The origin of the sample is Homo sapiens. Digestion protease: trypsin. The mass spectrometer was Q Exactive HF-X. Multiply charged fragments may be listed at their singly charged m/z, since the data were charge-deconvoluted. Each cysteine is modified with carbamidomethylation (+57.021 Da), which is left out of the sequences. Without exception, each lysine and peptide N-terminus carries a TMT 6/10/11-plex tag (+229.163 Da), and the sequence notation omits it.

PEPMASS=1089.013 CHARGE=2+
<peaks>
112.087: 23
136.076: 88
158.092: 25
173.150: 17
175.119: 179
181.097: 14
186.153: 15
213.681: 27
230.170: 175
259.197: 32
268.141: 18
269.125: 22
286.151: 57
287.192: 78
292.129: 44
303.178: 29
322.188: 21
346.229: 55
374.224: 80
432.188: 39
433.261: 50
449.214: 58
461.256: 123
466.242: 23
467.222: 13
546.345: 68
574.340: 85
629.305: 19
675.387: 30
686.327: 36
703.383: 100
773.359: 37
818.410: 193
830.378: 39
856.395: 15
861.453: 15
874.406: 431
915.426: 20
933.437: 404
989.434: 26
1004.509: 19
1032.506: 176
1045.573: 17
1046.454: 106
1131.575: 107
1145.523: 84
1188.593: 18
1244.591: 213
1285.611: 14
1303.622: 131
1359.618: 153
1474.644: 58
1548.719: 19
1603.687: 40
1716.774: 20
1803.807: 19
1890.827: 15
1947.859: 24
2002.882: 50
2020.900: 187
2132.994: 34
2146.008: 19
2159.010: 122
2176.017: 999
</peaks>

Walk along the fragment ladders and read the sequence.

The precursor's neutral mass is 2176.011 Da, given m/z 1089.013 and charge 2+.

For the y series, read from the C-terminus and start from water plus a proton (19.018):
y1 175.119: +156.101 = R
y2 303.178: +128.059 = Q
y3 466.242: +163.064 = Y
y4 629.305: +163.063 = Y
y5 686.327: +57.022 = G
y6 773.359: +87.032 = S
y7 874.406: +101.047 = T
y8 989.434: +115.028 = D
y9 1046.454: +57.020 = G
y10 1145.523: +99.069 = V
y11 1244.591: +99.068 = V
y12 1359.618: +115.027 = D
y13 1474.644: +115.026 = D
y14 1603.687: +129.043 = E
y15 1716.774: +113.087 = L/I
y16 1803.807: +87.033 = S
y17 1890.827: +87.020 = S
What is left from the last y ion to MH+: 286.19 = G with the terminal +229.16

b series, read from the N-terminus, beginning at a proton (1.007):
b1 287.192: +286.185 = G with the terminal +229.16
b2 374.224: +87.032 = S
b3 461.256: +87.032 = S
b4 574.340: +113.084 = L/I
b5 703.383: +129.043 = E
b6 818.410: +115.027 = D
b7 933.437: +115.027 = D
b8 1032.506: +99.069 = V
b9 1131.575: +99.069 = V
b10 1188.593: +57.018 = G
b11 1303.622: +115.029 = D
b? 1548.719: +245.097 = possibly M + N

Matched to GSSLEDDVVGDTSGYYQR, 2176.012 Da calc. The masses do not tell L from I, so that choice is not read from the ladders.

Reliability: 99%
Fragment ions:
| m/z | ion |
|---|---|
| 112.087 | immonium R-NH3 |
| 136.076 | immonium Y |
| 158.092 | y1-NH3 |
| 175.119 | y1 |
| 230.170 | cleaved tag |
| 259.197 | a1 |
| 286.151 | y2-NH3 |
| 287.192 | b1 |
| 292.129 | int YQ |
| 303.178 | y2 |
| 346.229 | a2 |
| 374.224 | b2 |
| 433.261 | a3 |
| 449.214 | y3-NH3 |
| 461.256 | b3 |
| 466.242 | y3 |
| 546.345 | a4 |
| 574.340 | b4 |
| 629.305 | y4 |
| 675.387 | a5 |
| 686.327 | y5 |
| 703.383 | b5 |
| 773.359 | y6 |
| 818.410 | b6 |
| 856.395 | y7-H2O |
| 874.406 | y7 |
| 915.426 | b7-H2O |
| 933.437 | b7 |
| 989.434 | y8 |
| 1004.509 | a8 |
| 1032.506 | b8 |
| 1046.454 | y9 |
| 1131.575 | b9 |
| 1145.523 | y10 |
| 1188.593 | b10 |
| 1244.591 | y11 |
| 1285.611 | b11-H2O |
| 1303.622 | b11 |
| 1359.618 | y12 |
| 1474.644 | y13 |
| 1548.719 | b14 |
| 1603.687 | y14 |
| 1716.774 | y15 |
| 1803.807 | y16 |
| 1890.827 | y17 |